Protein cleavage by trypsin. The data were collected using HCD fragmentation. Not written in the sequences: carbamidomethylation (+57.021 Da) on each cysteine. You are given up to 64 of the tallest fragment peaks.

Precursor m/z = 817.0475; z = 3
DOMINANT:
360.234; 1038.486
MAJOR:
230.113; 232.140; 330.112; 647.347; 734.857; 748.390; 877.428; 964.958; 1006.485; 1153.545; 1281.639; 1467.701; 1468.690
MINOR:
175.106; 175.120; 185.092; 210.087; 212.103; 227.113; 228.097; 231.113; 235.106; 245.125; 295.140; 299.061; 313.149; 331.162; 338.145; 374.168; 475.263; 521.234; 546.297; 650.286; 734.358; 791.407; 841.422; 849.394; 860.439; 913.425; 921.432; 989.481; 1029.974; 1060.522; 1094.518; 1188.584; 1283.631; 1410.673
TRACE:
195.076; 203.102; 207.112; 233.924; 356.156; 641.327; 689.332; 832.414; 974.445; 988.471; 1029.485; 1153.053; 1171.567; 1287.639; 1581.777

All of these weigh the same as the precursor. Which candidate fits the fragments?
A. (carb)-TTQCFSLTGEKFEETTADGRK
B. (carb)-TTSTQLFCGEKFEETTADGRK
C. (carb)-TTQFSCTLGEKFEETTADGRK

The answer is C.

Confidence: 99%
Peak assignments:
360.234: y3+
1038.486: y18++
1153.545: y10+
964.958: y17++
230.113: int TQ
877.428: y8+
748.390: y7+
647.347: y6+
734.857: y13++ 13C
1467.701: y13+
1281.639: y11+
1006.485: y9+
546.297: y5+
228.097: b2-H2O+
185.092: int TT-H2O
921.432: y16++
734.358: y13++
1029.974: y18-NH3++
175.106: int TT-CO
374.168: b3+
841.422: y15++
1410.673: y12+
212.103: int TQ-H2O
235.106: int FS
521.234: b4+
475.263: y4+
203.102: int TT
641.327: y11++
1029.485: y18-H2O++
207.112: int FS-CO
832.414: y15-H2O++
1153.053: y20++
988.471: y9-H2O+
356.156: b3-H2O+